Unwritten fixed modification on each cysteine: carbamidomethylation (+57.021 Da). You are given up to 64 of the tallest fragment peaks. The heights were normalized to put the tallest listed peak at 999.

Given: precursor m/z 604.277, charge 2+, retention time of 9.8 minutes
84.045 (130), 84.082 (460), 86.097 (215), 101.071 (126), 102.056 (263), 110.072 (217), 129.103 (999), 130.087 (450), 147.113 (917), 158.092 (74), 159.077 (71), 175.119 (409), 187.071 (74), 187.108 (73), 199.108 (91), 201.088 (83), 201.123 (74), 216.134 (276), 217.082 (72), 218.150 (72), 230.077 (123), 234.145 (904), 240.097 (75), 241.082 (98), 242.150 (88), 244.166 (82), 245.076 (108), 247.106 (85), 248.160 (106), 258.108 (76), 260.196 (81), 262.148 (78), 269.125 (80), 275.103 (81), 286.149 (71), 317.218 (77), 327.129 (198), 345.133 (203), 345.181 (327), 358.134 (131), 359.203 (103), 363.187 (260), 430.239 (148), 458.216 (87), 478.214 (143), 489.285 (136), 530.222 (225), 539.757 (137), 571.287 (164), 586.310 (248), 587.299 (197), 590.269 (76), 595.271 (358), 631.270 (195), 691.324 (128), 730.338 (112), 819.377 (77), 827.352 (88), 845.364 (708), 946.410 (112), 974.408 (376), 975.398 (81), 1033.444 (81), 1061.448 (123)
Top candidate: EREDTVDESK
How sure: confident
PTMs: none
Chemical formula: C47H78N14O23
Monoisotopic mass: 1206.5364 Da
Share of listed intensity explained: 64%
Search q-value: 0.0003
Protein match: Protein CASC3 (casc-3, G5EDE4)
Location: 224-233
Organism: Caenorhabditis elegans
Observed mass: 1206.539 Da
Stretches of unproven order: E3-D4
Peak identities:
- imm(E-H2O), 84.045
- imm(K-NH3), 84.082
- a1, 102.056
- y1-H2O, 129.103
- y1-NH3, 130.087
- y1, 147.113
- TV internal, 201.123
- y2-H2O, 216.134
- DT internal, 217.082
- y2, 234.145
- ED internal, 245.076
- b2-NH3, 269.125
- b2, 286.149
- y3-H2O, 345.181
- y3, 363.187
- y4, 478.214
- b4, 530.222
- y9²⁺, 539.757
- precursor-H2O²⁺, 595.271
- b5, 631.270
- b6, 730.338
- b7-H2O, 827.352
- b7, 845.364
- a8, 946.410
- b8, 974.408
- a9, 1033.444
- b9, 1061.448

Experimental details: The study covers Caenorhabditis elegans and Homo sapiens. Proteolytic enzyme: trypsin. Instrument = Q Exactive HF; fragmentation = HCD.